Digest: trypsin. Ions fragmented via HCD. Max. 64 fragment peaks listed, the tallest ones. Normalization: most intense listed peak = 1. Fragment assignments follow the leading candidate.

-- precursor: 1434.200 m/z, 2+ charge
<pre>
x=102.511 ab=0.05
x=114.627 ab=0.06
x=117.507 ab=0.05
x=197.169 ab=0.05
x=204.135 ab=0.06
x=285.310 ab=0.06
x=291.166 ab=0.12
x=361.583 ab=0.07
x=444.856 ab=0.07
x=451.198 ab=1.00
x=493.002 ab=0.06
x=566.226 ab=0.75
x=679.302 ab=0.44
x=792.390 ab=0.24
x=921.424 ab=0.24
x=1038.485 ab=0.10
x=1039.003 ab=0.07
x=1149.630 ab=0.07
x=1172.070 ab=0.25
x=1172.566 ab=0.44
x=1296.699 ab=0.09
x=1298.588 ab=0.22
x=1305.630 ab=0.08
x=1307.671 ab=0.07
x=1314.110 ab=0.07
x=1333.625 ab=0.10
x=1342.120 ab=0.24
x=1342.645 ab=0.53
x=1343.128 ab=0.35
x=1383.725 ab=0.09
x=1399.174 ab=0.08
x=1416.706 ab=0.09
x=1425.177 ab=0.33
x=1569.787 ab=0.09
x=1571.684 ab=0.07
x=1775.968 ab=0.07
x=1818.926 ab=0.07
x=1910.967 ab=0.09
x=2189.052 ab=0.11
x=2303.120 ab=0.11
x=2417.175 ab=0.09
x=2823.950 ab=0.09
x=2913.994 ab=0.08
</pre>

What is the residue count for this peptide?
Length: 26 residues.

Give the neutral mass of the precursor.
2866.385 Da, calculated as (m/z − 1.00728) × 2.

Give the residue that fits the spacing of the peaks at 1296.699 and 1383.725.
For a gap of 87.026, the match is serine (S), with residue mass 87.032.

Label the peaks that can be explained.
y2: 204.14
y3: 291.17
y4: 451.20
y5: 566.23
y6: 679.30
y7: 792.39
y8: 921.42
y11: 1298.59
y14: 1571.68
y20^2: 1172.07
y24^2: 1342.12
b11: 1149.63
b12: 1296.70
b13: 1383.73
b15: 1569.79
b19^2: 1038.49
b20: 2189.05
b22: 2417.18
y24-NH3^2: 1333.63
parent-H2O^2: 1425.18
y20^2 M+1: 1172.57

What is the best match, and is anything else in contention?
AIGPADVIQRQFSGETFEEIIDC(cam)SGK - 0.99

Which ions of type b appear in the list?
b11, b12, b13, b15, b19, b20 and b22.